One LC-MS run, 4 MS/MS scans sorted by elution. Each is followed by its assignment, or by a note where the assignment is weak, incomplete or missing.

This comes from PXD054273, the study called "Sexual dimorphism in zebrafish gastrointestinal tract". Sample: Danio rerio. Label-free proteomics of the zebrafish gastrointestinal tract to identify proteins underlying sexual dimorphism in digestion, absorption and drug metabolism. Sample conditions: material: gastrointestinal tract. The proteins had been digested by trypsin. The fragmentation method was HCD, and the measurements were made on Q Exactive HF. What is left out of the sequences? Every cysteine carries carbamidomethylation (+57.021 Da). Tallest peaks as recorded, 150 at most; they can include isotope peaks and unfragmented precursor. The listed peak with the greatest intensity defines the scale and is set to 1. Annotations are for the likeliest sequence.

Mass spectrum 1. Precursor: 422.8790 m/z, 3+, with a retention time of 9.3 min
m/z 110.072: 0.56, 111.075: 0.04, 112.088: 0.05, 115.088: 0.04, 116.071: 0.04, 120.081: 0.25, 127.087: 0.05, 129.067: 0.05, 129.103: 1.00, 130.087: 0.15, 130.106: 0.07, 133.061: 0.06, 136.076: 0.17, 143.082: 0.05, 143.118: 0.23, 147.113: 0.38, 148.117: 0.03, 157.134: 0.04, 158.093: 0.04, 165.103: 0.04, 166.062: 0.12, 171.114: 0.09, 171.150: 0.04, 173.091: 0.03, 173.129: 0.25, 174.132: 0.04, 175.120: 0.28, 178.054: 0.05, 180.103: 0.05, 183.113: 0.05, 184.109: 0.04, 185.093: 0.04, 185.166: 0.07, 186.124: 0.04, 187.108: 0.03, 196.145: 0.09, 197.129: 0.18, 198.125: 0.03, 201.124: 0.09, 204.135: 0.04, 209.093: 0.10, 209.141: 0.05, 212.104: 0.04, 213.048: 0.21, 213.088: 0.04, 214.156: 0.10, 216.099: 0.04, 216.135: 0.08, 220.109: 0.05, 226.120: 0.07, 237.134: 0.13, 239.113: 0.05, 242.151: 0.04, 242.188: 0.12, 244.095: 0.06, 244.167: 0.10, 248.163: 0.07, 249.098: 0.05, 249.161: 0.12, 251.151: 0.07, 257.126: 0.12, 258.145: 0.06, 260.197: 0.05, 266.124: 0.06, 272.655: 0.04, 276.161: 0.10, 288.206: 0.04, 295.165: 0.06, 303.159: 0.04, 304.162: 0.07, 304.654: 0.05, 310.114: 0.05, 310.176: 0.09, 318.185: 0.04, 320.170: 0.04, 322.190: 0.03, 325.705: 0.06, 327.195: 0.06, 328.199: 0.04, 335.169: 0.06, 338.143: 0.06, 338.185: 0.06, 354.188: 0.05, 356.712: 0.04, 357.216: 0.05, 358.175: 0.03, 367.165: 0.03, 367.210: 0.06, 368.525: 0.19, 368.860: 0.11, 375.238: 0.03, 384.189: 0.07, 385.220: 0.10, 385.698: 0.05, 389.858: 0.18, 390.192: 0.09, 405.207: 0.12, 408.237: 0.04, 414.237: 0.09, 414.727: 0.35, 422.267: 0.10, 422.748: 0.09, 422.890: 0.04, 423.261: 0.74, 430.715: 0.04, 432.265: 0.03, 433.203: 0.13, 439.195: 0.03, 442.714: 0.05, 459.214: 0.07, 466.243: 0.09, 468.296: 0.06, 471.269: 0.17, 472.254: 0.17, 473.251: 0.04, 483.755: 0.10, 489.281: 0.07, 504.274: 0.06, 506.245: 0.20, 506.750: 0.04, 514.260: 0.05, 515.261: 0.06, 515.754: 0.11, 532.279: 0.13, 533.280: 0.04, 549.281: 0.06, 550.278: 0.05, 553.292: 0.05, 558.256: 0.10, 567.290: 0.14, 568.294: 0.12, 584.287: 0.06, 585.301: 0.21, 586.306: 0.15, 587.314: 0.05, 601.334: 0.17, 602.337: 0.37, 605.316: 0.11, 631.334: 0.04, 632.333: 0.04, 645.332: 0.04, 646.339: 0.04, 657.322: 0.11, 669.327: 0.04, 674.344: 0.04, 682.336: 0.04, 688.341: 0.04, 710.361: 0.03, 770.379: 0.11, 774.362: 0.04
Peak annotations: [(175.120, "y1 +R"), (304.162, "y2 +E"), (433.203, "y3 +E"), (532.279, "y4 +V"), (669.327, "y5 +H"), (335.169, "y5²⁺"), (770.379, "y6 +T"), (385.698, "y6²⁺"), (459.214, "y7²⁺ +M[+15.9949]"), (515.754, "y8²⁺ +L"), (584.287, "y9²⁺ +H"), (389.858, "y9³⁺"), (237.134, "b2 +VH"), (158.093, "y1-NH3"), (514.260, "y4-H2O"), (483.755, "y8-CH4SO²⁺"), (209.141, "a2"), (110.072, "immonium H"), (112.088, "immonium R-NH3"), (111.075, "immonium H M+1"), (390.192, "y9³⁺ M+1"), (533.280, "y4 M+1")]
Interpretation: VHLM[+15.9949]THVEER
Conf.: 98%
Monoisotopic mass: 1265.6187 Da
Mass error: -2.7 ppm
Cleavages seen: 9 of 9
Protein: Monocarboxylate transporter 10 (slc16a10, A1L1W9)
Organism: Danio rerio
Peptide ends: one end was not made by the enzyme

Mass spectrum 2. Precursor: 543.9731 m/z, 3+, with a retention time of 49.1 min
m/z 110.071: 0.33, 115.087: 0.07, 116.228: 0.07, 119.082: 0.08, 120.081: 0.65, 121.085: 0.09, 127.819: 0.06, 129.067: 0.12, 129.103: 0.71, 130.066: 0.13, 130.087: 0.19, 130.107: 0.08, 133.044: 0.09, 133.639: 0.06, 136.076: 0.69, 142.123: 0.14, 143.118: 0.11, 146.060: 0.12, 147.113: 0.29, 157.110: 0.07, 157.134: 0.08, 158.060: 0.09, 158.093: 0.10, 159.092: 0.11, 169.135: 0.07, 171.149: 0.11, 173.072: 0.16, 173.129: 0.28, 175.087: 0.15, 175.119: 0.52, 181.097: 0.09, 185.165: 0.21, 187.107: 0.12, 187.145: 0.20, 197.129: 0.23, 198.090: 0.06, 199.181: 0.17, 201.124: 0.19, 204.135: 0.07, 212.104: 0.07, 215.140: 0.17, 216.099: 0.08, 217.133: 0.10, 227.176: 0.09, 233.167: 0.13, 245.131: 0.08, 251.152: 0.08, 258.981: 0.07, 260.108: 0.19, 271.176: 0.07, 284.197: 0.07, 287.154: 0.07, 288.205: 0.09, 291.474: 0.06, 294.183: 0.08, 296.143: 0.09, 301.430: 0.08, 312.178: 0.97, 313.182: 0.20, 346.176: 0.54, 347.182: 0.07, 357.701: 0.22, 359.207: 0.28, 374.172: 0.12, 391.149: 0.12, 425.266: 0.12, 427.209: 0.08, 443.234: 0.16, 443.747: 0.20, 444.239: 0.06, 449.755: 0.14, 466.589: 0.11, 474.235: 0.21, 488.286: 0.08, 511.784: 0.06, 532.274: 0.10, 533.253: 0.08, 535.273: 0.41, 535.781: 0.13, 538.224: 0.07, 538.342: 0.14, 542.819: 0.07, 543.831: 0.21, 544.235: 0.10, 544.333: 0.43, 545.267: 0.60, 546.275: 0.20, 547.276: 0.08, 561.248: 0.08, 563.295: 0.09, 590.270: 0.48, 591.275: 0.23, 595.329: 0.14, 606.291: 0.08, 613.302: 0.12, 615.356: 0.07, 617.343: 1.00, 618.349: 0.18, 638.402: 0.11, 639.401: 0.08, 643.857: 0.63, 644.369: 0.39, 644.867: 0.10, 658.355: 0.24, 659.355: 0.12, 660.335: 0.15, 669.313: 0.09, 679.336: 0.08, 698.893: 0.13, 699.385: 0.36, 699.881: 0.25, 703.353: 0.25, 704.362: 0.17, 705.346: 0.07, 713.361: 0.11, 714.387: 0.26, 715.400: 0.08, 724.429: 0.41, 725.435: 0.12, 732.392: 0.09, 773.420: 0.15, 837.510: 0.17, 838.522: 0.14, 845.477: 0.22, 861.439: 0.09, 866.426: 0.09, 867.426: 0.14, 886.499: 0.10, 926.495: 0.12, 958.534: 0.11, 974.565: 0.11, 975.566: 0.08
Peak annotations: [(175.119, "y1 +R"), (288.205, "y2 +I"), (425.266, "y3 +H"), (538.342, "y4 +L"), (724.429, "y5 +W"), (837.510, "y6 +L"), (974.565, "y7 +H"), (595.329, "y9²⁺ +SQ"), (643.857, "y10²⁺ +P"), (215.140, "b2 +LT"), (157.110, "y1-H2O"), (158.093, "y1-NH3"), (271.176, "y2-NH3"), (698.893, "y11-H2O²⁺"), (699.385, "y11-NH3²⁺"), (197.129, "b2-H2O"), (187.145, "a2"), (563.295, "internal-PSQHL"), (110.071, "immonium H"), (159.092, "immonium W"), (699.881, "y11-NH3²⁺ M+1"), (725.435, "y5 M+1"), (975.566, "y7 M+1")]
Interpretation: LTQPSQHLWLHIR at M+1
Conf.: 99%
Monoisotopic mass: 1627.8947 Da
Cleavages seen: 10 of 12
Protein: Aminopeptidase (enpep, B8JIB4)
Organism: Danio rerio

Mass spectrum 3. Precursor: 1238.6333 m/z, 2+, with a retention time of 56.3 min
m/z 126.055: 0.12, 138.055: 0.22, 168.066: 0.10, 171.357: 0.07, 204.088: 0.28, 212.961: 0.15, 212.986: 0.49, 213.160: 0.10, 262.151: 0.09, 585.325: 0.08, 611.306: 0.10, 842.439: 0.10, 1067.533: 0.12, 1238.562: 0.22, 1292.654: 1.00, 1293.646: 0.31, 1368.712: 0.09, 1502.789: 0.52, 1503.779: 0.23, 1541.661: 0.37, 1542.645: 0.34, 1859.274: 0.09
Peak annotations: [(611.306, "y5"), (1067.533, "y9"), (1292.654, "y11 +PQ"), (1502.789, "y13 +PL"), (213.160, "b2 +VL"), (1293.646, "y11 M+1")]
Interpretation: VLVSDGTTSNPLPQSQIQYDSVK
Conf.: 60%
Alternative assignments: something else, probability 40%

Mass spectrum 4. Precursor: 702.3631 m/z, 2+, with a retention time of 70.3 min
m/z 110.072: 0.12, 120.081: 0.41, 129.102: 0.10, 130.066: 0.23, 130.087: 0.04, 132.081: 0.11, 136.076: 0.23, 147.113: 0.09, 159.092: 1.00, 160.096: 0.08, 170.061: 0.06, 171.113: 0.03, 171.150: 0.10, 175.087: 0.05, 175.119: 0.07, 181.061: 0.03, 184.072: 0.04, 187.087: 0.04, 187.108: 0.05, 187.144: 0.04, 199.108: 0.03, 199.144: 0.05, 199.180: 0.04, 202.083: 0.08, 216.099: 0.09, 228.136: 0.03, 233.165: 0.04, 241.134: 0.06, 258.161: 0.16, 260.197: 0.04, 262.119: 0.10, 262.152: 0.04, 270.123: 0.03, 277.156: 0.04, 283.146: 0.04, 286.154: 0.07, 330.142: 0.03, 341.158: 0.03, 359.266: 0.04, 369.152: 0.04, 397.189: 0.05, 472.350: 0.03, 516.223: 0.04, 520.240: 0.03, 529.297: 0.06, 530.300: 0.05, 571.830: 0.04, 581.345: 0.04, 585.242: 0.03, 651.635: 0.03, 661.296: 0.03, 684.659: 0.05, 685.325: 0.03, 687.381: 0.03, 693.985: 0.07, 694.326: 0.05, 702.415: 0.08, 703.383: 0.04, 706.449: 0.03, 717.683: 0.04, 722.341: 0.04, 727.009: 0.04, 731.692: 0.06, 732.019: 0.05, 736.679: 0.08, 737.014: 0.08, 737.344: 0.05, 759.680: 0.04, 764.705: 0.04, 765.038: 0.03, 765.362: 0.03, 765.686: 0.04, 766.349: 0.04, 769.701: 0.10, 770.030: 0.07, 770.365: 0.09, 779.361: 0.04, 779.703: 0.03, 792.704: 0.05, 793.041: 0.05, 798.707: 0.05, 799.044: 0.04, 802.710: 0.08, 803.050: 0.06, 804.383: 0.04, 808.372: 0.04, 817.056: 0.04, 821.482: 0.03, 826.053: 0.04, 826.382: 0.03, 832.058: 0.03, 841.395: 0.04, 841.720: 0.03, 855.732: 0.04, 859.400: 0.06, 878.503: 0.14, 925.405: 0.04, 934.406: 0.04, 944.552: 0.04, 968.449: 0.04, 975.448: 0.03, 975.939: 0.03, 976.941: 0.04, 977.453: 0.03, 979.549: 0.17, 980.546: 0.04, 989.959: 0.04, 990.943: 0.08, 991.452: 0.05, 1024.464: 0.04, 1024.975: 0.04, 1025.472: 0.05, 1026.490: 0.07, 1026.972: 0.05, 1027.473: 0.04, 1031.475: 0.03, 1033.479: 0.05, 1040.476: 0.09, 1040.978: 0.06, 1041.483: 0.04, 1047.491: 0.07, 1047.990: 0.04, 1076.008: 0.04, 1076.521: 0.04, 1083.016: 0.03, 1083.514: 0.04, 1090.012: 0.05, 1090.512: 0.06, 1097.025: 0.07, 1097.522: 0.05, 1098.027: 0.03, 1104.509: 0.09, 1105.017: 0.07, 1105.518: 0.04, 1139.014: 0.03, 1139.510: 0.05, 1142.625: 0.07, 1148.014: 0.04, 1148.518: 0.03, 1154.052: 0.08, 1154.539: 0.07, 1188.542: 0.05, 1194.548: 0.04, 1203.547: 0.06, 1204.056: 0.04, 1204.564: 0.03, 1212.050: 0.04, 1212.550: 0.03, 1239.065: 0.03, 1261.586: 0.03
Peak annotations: [(147.113, "y1 +K"), (260.197, "y2 +L"), (359.266, "y3 +V"), (472.350, "y4 +L"), (706.449, "y6 +AY"), (821.482, "y7 +D"), (878.503, "y8 +G"), (979.549, "y9 +T"), (262.119, "b3 +GGF"), (129.102, "y1-H2O"), (130.087, "y1-NH3"), (120.081, "immonium F"), (136.076, "immonium Y"), (980.546, "y9 M+1")]
Interpretation: GGFYTGDAYLVLK
Conf.: 85%
Alternative assignments: something else, probability 15%
Monoisotopic mass: 1402.7133 Da
Mass error: -1.2 ppm
Cleavages seen: 9 of 12
Protein: Gelsolin (gsna, A0A8M9P366)
Organism: Danio rerio
Peptide ends: one end was not made by the enzyme